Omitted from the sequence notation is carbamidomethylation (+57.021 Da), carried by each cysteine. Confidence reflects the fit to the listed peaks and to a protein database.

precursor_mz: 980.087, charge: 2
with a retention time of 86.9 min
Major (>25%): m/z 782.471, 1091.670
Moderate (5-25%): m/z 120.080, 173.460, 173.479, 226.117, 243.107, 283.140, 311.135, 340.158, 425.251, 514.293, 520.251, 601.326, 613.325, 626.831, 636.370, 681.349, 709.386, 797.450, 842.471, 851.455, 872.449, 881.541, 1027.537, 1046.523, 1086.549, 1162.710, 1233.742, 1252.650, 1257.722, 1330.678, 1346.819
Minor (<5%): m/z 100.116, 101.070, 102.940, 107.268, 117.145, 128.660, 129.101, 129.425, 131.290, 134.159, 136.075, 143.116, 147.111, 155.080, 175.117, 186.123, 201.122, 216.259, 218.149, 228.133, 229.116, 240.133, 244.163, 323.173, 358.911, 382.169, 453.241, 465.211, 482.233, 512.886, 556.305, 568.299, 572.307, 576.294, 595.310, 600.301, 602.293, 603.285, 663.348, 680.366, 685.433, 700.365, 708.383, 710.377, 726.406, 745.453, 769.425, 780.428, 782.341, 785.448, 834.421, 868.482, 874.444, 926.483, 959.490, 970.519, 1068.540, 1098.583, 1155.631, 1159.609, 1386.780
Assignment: AVNQSLLAAPLVPPQLTVK
Confidence: 90%
Next best: none
Modifications: none
Calculated mass: 1958.1564 Da
Bonds covered: 8 of 18
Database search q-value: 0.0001
Precursor neutral mass: 1958.159 Da
Explained peaks:
147.111: y1 +K
685.433: y6
782.471: y7 +P
881.541: y8 +V
1091.670: y10 +PL
1162.710: y11 +A
1233.742: y12 +A
1346.819: y13 +L
613.325: b6
726.406: b7 +L
797.450: b8 +A
868.482: b9 +A
129.101: y1-H2O
482.233: b5-H2O
595.310: b6-H2O
709.386: b7-NH3
780.428: b8-NH3
851.455: b9-NH3
1257.722: b13-NH3
143.116: a2
201.122: internal SL
226.117: internal PQ
240.133: internal AAP
243.107: internal NQ
636.370: internal PPQLTV
101.070: Imm-Q
Likely co-fragmented peptide: YFATFGNLSSPAAIMGNAK/2 at m/z 980.49, with y2 218.149, b2 311.135, y5 520.251, y10 959.490, y11 1046.523, y12 1159.609

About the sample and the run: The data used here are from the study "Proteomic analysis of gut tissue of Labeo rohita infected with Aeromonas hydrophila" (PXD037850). Species of origin: Labeo rohita. Experimental condition: material: intestine tissue; treatment: vehicle (PBS injection); time: 48 hours post infection. Digest: trypsin. The fragmentation method was HCD, and the measurements were made on Orbitrap Fusion.